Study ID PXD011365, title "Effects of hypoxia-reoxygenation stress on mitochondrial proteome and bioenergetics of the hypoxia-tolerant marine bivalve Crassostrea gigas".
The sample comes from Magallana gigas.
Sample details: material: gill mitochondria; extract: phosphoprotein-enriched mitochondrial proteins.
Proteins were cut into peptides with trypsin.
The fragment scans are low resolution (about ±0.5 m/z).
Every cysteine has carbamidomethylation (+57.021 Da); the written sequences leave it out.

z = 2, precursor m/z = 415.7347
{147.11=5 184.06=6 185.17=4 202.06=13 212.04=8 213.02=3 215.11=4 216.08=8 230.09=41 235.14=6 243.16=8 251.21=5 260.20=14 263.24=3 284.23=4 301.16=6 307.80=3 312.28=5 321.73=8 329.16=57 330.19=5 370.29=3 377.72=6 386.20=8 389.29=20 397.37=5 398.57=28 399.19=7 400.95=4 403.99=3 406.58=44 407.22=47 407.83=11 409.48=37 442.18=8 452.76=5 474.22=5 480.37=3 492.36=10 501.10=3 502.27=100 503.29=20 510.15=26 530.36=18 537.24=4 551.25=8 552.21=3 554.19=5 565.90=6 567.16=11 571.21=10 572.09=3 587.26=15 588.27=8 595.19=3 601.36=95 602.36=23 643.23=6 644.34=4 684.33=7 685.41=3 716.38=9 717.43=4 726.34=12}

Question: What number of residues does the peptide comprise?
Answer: Residue count: 7.

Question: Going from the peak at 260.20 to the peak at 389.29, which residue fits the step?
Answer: The gap is 129.09, which matches glutamate (E), residue mass 129.04.

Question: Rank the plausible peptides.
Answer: NDVIEIK, 0.99

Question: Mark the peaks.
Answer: 147.11 = y1 | 202.06 = a2 | 212.04 = b2-H2O | 230.09 = b2 | 243.16 = y2-NH3 | 260.20 = y2 | 329.16 = b3 | 389.29 = y3 | 406.58 = precursor-H2O^2+ | 442.18 = b4 | 502.27 = y4 | 503.29 = y4 isotope | 554.19 = b5-NH3 | 571.21 = b5 | 572.09 = b5 isotope | 601.36 = y5 | 602.36 = y5 isotope | 684.33 = b6 | 685.41 = b6 isotope | 716.38 = y6 | 717.43 = y6 isotope